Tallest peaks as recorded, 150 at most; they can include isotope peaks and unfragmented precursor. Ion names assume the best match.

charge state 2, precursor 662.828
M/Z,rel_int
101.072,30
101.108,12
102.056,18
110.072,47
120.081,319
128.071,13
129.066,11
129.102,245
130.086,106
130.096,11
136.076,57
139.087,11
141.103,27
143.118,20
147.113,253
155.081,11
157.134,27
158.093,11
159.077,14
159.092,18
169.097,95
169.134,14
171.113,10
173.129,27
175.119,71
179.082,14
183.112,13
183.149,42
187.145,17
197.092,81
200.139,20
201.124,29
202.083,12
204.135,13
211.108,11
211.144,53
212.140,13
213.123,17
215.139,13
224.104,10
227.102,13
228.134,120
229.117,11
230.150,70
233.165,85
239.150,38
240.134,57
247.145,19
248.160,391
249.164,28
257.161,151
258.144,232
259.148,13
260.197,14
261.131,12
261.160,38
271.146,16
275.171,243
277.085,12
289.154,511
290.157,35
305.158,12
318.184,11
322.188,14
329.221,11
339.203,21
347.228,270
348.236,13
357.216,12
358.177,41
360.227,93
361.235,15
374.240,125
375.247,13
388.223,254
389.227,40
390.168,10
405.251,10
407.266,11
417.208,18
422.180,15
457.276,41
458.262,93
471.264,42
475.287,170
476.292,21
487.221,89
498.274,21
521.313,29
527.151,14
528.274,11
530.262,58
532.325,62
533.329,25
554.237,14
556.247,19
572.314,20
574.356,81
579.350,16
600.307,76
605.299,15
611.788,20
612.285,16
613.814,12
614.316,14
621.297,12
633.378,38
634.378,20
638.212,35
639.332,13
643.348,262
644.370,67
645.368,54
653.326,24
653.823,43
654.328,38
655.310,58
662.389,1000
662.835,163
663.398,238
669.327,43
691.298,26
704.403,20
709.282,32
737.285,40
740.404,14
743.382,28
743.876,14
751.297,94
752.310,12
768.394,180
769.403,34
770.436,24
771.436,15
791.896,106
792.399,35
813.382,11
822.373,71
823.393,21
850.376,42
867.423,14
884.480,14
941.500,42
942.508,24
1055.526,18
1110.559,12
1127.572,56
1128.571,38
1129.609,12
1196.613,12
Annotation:
m/z 147.113: y1 +K
m/z 248.160: y2 +T
m/z 347.228: y3 +V
m/z 475.287: y4 +Q
m/z 574.356: y5 +V
m/z 211.144: b2 +LP
m/z 471.264: b4 +LM(ox)
m/z 600.307: b5 +E
m/z 751.297: b6 +C(triox)
m/z 850.376: b7 +V
m/z 129.102: y1-H2O
m/z 130.086: y1-NH3
m/z 230.150: y2-H2O
m/z 329.221: y3-H2O
m/z 457.276: y4-H2O
m/z 458.262: y4-NH3
m/z 407.266: b4-CH4SO
m/z 183.149: a2
m/z 572.314: a5
m/z 822.373: a7
m/z 653.823: precursor-H2O^2
m/z 358.177: int. PLM(ox)
m/z 390.168: int. LM(ox)E
m/z 487.221: int. PLM(ox)E
m/z 527.151: int. M(ox)EC(triox)V
m/z 638.212: int. PLM(ox)EC(triox)
m/z 737.285: int. PLM(ox)EC(triox)V
m/z 101.072: Imm-Q
m/z 101.108: Imm-K
m/z 102.056: Imm-E
m/z 249.164: y2+i
m/z 476.292: y4+i
m/z 654.328: precursor-H2O^2+i
Interpretation: LPLM(ox)EC(triox)VQVTK, probability 0.90
Modifications: oxidation on M4 and trioxidation on C6
Chemical formula: C55H97N13O20S2
Monoisotopic mass: 1323.6414 Da
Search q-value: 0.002

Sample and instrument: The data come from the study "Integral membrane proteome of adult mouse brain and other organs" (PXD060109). Source species: Mus musculus. Sample conditions: genotype: wild type; material: skeletal muscle; extract: integral membrane fraction (carbonate-extracted); time: adult. Protease: trypsin.